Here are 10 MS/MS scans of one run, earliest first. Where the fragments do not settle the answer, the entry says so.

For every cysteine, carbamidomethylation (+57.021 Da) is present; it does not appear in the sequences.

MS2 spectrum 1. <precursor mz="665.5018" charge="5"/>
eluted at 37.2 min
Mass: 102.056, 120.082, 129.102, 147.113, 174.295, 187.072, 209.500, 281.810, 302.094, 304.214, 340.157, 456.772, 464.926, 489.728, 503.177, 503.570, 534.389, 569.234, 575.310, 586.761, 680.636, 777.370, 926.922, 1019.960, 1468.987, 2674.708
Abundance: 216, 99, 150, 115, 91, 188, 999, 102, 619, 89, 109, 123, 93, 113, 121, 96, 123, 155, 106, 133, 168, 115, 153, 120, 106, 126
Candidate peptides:
#1 QTKPETEDNELGEDGENQKQFESDNGEKK | 0.60
What each peak is: immonium E at 102.056 | immonium F at 120.082 | y1-H2O at 129.102 | y1 at 147.113 | y5 at 575.310 | b10 2+ at 586.761 | y7 at 777.370 | y16 2+ at 926.922 | y18 2+ at 1019.960

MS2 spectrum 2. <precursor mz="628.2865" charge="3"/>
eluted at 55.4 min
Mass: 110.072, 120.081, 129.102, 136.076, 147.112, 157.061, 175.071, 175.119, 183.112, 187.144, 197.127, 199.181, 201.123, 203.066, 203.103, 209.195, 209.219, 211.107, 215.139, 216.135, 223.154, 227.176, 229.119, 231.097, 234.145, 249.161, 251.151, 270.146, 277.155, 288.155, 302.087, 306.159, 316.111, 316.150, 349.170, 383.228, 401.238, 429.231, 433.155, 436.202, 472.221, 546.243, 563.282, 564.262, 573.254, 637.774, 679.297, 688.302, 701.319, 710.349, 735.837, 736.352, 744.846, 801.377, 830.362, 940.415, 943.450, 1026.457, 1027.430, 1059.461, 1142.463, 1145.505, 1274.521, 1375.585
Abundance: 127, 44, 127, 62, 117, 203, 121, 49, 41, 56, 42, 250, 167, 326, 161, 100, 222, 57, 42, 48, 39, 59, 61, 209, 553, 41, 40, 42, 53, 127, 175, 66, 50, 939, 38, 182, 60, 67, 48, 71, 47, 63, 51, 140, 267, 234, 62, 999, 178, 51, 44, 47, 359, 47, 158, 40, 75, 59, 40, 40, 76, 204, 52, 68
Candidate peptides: not identified

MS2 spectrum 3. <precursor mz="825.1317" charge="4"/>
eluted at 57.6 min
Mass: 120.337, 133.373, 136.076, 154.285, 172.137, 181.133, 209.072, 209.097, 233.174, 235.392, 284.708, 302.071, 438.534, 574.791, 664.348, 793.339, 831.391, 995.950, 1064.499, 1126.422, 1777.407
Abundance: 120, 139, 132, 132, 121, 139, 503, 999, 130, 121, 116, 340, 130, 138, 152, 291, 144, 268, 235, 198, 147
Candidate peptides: not identified

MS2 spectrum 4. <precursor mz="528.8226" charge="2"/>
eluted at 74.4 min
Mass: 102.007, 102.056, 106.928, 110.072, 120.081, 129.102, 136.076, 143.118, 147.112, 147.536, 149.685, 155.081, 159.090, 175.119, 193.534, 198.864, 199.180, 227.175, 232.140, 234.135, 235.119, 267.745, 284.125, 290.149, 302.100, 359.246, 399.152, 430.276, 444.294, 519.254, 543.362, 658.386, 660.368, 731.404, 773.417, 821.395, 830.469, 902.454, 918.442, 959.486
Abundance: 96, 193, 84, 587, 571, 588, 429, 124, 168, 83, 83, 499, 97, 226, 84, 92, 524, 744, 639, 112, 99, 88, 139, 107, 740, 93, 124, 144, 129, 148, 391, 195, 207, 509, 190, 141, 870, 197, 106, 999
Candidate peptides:
#1 ILVATDLVGR | 0.95
PTMs: none
Molecular formula: C47H85N13O14
Calculated monoisotopic mass: 1055.6339 Da
Precursor mass error: -3.1 ppm
Bonds covered: 6 of 9
What each peak is: y1 at 175.119 | a2 at 199.180 | b2 at 227.175 | y2 at 232.140 | y4 at 444.294 | y6 at 660.368 | y7 at 731.404 | y8 at 830.469

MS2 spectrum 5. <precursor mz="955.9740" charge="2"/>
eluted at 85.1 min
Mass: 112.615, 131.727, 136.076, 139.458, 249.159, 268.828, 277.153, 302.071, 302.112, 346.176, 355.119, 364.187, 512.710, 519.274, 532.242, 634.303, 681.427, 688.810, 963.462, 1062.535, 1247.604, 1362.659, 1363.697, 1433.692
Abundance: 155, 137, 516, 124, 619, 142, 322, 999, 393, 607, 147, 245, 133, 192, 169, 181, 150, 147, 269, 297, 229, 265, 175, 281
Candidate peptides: unassigned

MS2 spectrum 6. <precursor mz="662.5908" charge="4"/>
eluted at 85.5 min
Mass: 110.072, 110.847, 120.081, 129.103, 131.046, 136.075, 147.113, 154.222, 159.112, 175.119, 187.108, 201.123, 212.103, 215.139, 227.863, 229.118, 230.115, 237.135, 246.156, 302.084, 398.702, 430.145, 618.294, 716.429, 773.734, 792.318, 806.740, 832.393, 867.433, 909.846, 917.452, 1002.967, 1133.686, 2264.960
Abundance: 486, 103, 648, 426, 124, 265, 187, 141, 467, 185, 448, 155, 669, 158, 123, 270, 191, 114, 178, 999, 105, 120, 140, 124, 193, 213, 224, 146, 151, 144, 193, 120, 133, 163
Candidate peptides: none found

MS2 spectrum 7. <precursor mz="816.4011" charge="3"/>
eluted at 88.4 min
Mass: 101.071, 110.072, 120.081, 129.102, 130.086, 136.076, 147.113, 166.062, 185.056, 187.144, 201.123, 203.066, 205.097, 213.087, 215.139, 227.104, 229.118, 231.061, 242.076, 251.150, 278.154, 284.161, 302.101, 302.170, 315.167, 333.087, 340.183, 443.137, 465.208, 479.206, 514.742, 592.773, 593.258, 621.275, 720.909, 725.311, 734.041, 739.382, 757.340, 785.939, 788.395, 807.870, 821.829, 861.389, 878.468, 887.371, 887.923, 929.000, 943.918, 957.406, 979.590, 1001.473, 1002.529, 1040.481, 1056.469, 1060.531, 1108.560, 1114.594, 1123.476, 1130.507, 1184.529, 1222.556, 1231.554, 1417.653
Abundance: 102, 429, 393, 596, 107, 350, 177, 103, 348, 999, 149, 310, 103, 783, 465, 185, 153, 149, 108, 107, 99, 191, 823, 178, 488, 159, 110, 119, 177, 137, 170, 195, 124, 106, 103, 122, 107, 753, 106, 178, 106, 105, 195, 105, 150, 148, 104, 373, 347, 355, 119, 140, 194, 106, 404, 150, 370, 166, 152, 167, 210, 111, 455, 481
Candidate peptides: none found

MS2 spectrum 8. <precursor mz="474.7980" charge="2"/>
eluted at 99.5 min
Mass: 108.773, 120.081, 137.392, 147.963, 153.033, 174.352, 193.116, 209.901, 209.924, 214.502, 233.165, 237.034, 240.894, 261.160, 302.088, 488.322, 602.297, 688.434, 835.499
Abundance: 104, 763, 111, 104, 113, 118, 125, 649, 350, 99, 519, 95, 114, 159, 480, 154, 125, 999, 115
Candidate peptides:
#1 LFSLSLLR | 0.50
What each peak is: immonium F at 120.081 | a2 at 233.165 | b2 at 261.160 | y4 at 488.322 | y6 at 688.434 | y7 at 835.499

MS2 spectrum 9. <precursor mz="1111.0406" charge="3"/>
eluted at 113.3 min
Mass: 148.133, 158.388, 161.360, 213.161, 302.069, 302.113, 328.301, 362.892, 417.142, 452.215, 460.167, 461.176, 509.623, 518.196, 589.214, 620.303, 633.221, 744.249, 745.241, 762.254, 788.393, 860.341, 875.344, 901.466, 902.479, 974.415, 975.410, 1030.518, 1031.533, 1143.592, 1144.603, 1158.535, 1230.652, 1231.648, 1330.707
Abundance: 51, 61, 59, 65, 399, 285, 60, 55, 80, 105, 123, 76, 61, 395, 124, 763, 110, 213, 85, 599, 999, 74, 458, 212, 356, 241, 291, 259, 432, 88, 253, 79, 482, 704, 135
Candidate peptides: not identified

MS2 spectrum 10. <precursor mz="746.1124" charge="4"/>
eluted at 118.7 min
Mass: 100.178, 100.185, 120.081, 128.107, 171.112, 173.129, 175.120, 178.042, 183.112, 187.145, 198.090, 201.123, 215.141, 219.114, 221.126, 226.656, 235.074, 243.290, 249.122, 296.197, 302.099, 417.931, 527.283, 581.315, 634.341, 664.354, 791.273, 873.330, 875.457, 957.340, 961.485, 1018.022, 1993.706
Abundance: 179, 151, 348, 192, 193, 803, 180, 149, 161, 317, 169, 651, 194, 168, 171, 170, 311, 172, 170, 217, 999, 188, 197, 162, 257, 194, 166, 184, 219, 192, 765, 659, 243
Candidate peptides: none found

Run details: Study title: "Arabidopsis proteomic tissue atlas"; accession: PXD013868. Source species: Arabidopsis thaliana. Tissues homogenized, trypsin digested; full proteome fractionated by hydrophilic strong anion exchange (24 fractions), phosphopeptides IMAC-enriched and basic RP fractionated; native SEC (Superose 6, 80 fractions); DDA on Q Exactive HF. The sample: strain: Columbia-0; genotype: wild type. For digestion, trypsin was used. Run on Q Exactive HF, fragmented with HCD.